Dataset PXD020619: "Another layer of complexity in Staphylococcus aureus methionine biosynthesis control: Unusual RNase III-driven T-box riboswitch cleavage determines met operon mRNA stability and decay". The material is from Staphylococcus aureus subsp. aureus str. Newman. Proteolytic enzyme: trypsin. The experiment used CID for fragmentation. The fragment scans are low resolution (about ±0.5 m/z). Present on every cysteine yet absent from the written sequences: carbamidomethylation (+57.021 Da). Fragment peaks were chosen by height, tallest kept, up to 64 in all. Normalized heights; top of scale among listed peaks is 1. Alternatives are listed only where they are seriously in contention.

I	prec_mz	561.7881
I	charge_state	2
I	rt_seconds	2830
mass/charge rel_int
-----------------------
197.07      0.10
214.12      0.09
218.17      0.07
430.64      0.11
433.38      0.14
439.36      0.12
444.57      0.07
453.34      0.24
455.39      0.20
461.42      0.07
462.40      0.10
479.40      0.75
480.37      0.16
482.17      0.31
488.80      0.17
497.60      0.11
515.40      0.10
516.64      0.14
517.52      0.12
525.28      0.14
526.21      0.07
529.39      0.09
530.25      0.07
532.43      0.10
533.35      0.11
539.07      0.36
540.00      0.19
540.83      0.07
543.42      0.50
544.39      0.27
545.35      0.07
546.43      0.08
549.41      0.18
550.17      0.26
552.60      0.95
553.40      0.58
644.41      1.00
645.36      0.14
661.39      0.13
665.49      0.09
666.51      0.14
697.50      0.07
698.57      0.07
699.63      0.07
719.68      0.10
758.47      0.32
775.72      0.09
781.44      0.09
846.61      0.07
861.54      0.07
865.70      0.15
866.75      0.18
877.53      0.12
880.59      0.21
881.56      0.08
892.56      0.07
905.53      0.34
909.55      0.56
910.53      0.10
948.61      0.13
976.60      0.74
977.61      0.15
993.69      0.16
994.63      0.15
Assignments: 214.12 = b2; 218.17 = y2; 455.39 = y8++; 461.42 = y4-H2O; 479.40 = y4; 480.37 = y4 isotope; 529.39 = b5; 533.35 = y9++; 552.60 = precursor-H2O++; 644.41 = b6; 645.36 = b6 isotope; 665.49 = y6; 758.47 = b7; 877.53 = a8; 892.56 = y8-NH3; 905.53 = b8; 909.55 = y8; 910.53 = y8 isotope; 976.60 = b9; 977.61 = b9 isotope
Peptide call: GRPFADNFAK (99%)
Modified residues: none
Elemental formula: C51H75N15O14
Monoisotopic mass: 1121.5618 Da
Precursor mass error: -0.1 ppm
Explained intensity: 48%
Bond coverage: 8 of 9
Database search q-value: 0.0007
Observed mass: 1121.562 Da